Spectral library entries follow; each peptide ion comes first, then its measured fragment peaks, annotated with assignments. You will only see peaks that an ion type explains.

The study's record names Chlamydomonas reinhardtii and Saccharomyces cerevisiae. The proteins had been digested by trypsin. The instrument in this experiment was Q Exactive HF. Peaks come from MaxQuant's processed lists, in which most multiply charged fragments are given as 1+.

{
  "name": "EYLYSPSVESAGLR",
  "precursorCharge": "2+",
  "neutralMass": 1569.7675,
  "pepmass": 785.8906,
  "data": [[136.076,31,"imm(Y)"],[143.118,5,"internal GL-CO"],[171.113,5,"internal GL"],[175.119,16,"y1"],[185.093,6,"internal SP"],[242.150,4,"internal AGL"],[249.160,6,"internal YL-CO"],[251.103,7,"internal YS"],[265.118,39,"a2"],[275.102,8,"b2-H2O"],[277.154,9,"internal YL"],[293.113,50,"b2"],[364.186,4,"internal LYS"],[388.186,10,"b3-H2O"],[406.197,16,"b3"],[458.247,6,"y9 2+"],[485.281,5,"y5-H2O"],[503.292,10,"y5"],[632.334,7,"y6"],[818.434,6,"y8"],[915.488,100,"y9"],[1002.521,72,"y10"],[1165.584,54,"y11"],[1278.672,13,"y12"]]
}
Conf.: confident, 99%

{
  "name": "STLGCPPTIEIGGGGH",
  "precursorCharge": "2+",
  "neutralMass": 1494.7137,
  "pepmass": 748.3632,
  "data": [[110.071,5,"imm(H)"],[156.077,5,"y1"],[171.078,4,"b2-H2O"],[171.114,4,"internal LG"],[187.145,3,"internal TL-CO"],[189.087,5,"b2"],[197.129,3,"internal TL-H2O"],[215.140,5,"internal TL"],[228.135,3,"internal IGG"],[274.122,5,"internal LGC"],[284.161,9,"b3-H2O"],[359.192,4,"b4"],[384.161,10,"y5"],[444.192,5,"b5-H2O"],[462.202,3,"b5"],[497.247,6,"y6"],[538.288,3,"internal PPTIE"],[626.289,5,"y7"],[651.370,3,"internal PPTIEI"],[739.376,4,"y8"],[937.472,13,"y10"],[1016.505,3,"y11-H2O"],[1034.526,100,"y11"],[1137.552,4,"y12"],[1194.569,8,"y13"]]
}
Conf.: confident, 99%